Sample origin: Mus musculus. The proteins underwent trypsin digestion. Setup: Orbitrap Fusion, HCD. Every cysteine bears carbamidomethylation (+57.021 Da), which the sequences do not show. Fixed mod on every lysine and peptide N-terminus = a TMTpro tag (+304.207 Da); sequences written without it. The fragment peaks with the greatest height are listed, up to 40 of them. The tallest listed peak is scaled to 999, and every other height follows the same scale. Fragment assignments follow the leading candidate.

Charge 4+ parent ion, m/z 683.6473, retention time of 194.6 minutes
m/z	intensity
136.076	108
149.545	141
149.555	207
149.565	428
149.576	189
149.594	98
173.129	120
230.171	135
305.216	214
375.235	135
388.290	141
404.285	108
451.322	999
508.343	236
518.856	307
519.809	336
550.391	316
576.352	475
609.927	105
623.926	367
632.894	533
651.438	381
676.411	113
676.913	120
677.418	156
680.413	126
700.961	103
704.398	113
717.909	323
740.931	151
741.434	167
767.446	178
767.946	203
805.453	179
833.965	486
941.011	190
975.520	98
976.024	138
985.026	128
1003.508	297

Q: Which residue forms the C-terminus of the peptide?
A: K, that is, lysine.

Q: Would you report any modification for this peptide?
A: No modifications to list.

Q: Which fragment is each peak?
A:
cleaved tag: 305.22
y1: 451.32
b4^2: 519.81
y2: 550.39
b5^2: 576.35
b6^2: 632.89
y3: 651.44
b7^2: 676.41
b7^2 M+1: 676.91
b7^2 M+2: 677.42
b8^2: 740.93
b8^2 M+1: 741.43
b9^2: 805.45
b10^2: 833.97
b12^2: 941.01
b13-H2O^2: 975.52
b13-NH3^2: 976.02

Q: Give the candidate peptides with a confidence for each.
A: ADDKLISEEGVDSLTVK
How sure: almost certain, 99%
Next best: nothing close

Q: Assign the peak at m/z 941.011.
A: m/z 941.011, ion b12^2, the first 12 residues (ADDKLISEEGVD), charge 2+.